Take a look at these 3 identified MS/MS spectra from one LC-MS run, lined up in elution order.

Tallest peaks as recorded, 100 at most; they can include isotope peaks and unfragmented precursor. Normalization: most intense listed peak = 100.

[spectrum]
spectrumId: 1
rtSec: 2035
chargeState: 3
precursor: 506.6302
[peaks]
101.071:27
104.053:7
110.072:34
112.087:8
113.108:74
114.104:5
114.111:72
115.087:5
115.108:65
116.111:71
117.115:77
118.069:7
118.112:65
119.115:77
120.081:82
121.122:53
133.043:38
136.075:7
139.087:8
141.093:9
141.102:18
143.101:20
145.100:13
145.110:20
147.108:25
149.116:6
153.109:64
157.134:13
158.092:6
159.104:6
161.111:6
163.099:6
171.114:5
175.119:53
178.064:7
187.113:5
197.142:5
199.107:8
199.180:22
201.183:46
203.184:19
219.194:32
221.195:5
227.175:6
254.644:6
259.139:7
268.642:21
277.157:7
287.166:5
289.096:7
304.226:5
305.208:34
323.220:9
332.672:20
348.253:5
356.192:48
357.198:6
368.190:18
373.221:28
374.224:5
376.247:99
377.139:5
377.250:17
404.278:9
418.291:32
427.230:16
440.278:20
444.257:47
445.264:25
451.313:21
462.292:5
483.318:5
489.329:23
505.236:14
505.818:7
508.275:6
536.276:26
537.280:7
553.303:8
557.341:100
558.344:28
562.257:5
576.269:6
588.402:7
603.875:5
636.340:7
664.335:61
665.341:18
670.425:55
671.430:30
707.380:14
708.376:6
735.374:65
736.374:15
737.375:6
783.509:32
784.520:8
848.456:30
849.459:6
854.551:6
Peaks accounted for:
- y1 +R, 175.119
- y3 +PT, 373.221
- y3 2+, 187.113
- y4 +A, 444.257
- y5 +L, 557.341
- y6 +I, 670.425
- y7 +L, 783.509
- y8 +A, 854.551
- b1 +[iTRAQ8plex]-A, 376.247
- b2 +C[Carbamidomethyl], 536.276
- b3 +Q, 664.335
- b4 +A, 735.374
- b5 +L, 848.456
- y1-NH3, 158.092
- y2-NH3, 259.139
- y3-NH3, 356.192
- y4-NH3, 427.230
- a1, 348.253
- a3, 636.340
- a4, 707.380
- int(PT-CO), 171.114
- int(PT), 199.107
- int(LI-CO), 199.180
- int(LI), 227.175
- int(C[Carbamidomethyl]Q), 289.096
- Q immonium, 101.071
- R-NH3 immonium, 112.087
- C(cam) immonium, 133.043
- reporter, 113.108
- reporter, 114.104
- reporter, 114.111
- reporter, 115.108
- reporter, 116.111
- reporter, 117.115
- reporter, 118.112
- reporter, 119.115
- reporter, 121.122
- y3-NH3 M+1, 357.198
- y3 M+1, 374.224
- b1 M+1, 377.250
- y4 M+1, 445.264
- b2 M+1, 537.280
- y5 M+1, 558.344
- b3 M+1, 665.341
- y6 M+1, 671.430
- b4 M+1, 736.374
- b4 M+2, 737.375
- b5 M+1, 849.459
Putative peptide: [iTRAQ8plex]-AC[Carbamidomethyl]QALILAPTR
P(correct): 99%
Alternatives: none close
Share of listed intensity explained: 66%
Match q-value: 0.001

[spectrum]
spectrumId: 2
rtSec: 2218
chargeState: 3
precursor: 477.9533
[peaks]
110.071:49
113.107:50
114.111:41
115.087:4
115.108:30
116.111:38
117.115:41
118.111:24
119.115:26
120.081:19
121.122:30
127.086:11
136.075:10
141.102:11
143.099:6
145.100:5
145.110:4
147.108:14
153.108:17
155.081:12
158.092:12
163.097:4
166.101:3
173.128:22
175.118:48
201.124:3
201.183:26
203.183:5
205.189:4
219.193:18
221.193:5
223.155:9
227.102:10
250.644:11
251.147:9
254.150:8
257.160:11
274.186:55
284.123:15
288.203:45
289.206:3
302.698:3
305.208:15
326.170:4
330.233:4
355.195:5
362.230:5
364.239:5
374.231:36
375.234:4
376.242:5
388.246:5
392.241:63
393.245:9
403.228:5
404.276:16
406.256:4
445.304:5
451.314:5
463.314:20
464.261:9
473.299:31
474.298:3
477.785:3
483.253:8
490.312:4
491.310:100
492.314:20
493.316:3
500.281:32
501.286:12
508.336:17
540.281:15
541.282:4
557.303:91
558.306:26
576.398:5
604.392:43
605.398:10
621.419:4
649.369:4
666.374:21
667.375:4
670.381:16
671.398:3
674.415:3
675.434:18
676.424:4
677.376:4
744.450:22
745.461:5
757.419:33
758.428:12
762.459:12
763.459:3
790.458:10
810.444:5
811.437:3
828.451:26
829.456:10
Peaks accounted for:
- y1 +R, 175.118
- y2 +V, 274.186
- y3 +E, 403.228
- y4 +P, 500.281
- y4 2+, 250.644
- y5 +G, 557.303
- y6 +L, 670.381
- y7 +S, 757.419
- y8 +A, 828.451
- b1 +[iTRAQ8plex]-S, 392.241
- b2 +V, 491.310
- b3 +I, 604.392
- b4 +A, 675.434
- b5 +S, 762.459
- y1-NH3, 158.092
- y2-NH3, 257.160
- y4-NH3, 483.253
- y5-NH3, 540.281
- y8-H2O, 810.444
- y8-NH3, 811.437
- b2-H2O, 473.299
- b5-H2O, 744.450
- a2, 463.314
- a3, 576.398
- int(GP-CO), 127.086
- int(GP), 155.081
- int(SL-CO), 173.128
- int(SL), 201.124
- int(PE), 227.102
- int(GPE), 284.123
- int(PEV), 326.170
- int(SLGP), 355.195
- reporter, 113.107
- reporter, 114.111
- reporter, 115.108
- reporter, 116.111
- reporter, 117.115
- reporter, 118.111
- reporter, 119.115
- reporter, 121.122
- b1 M+1, 393.245
- b2-H2O M+1, 474.298
- b2 M+1, 492.314
- b2 M+2, 493.316
- y4 M+1, 501.286
- y5-NH3 M+1, 541.282
- y5 M+1, 558.306
- b3 M+1, 605.398
- y7 M+1, 758.428
- b5 M+1, 763.459
- y8 M+1, 829.456
Putative peptide: [iTRAQ8plex]-SVIASLGPEVR
P(correct): 99%
Alternatives: none close
Share of listed intensity explained: 71%
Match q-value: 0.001

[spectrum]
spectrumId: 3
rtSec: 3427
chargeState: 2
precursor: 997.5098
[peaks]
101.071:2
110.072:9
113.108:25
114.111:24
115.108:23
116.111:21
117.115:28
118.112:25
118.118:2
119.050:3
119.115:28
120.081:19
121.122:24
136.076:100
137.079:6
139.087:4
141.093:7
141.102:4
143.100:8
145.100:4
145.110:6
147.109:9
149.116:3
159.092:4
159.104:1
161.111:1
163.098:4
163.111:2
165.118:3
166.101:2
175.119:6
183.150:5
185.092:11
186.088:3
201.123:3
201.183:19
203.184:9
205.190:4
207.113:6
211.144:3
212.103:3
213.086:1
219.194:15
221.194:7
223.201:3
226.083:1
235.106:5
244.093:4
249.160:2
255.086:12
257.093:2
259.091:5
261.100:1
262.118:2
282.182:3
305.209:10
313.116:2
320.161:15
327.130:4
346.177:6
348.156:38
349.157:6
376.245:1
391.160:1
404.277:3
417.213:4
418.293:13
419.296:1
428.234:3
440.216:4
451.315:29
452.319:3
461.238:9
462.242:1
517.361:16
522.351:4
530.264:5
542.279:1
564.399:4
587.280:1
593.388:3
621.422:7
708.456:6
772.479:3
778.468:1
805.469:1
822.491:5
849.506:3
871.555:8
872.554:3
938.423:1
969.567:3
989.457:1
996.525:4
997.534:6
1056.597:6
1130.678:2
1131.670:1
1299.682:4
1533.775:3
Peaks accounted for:
- y1 +K[iTRAQ8plex], 451.315
- y2 +L, 564.399
- y3 +G, 621.422
- y4 +S, 708.456
- y5 +N, 822.491
- y6 +F, 969.567
- y7 +S, 1056.597
- y9 +NE, 1299.682
- y11 +SF, 1533.775
- b2 +[Acetyl]-AA, 185.092
- b3 +Y, 348.156
- b4 +L, 461.238
- b8, 938.423
- y5-NH3, 805.469
- b5-H2O, 530.264
- a3, 320.161
- int(LS), 201.123
- int(AY-CO), 207.113
- int(NE-H2O), 226.083
- int(AY), 235.106
- int(NE), 244.093
- int(FN), 262.118
- int(FNE), 391.160
- Y immonium, 136.076
- tag ion, 305.209
- reporter, 113.108
- reporter, 114.111
- reporter, 115.108
- reporter, 116.111
- reporter, 117.115
- reporter, 118.112
- reporter, 118.118
- reporter, 119.115
- reporter, 121.122
- Y immonium M+1, 137.079
- b3 M+1, 349.157
- y1 M+1, 452.319
- b4 M+1, 462.242
Putative peptide: [Acetyl]-AAYLSFNESFNSGLK[iTRAQ8plex]
P(correct): 99%
Alternatives: none close
Share of listed intensity explained: 62%
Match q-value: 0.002

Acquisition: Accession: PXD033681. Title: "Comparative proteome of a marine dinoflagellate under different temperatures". Sample from Prorocentrum donghaiense. The sample: material: cells; medium: K medium in filtered seawater (30 psu); itraq mix: 19, 22, 25 and 28 °C, two biological replicates each. The digesting enzyme was trypsin. Fragment spectra were generated by HCD and measured on Q Exactive.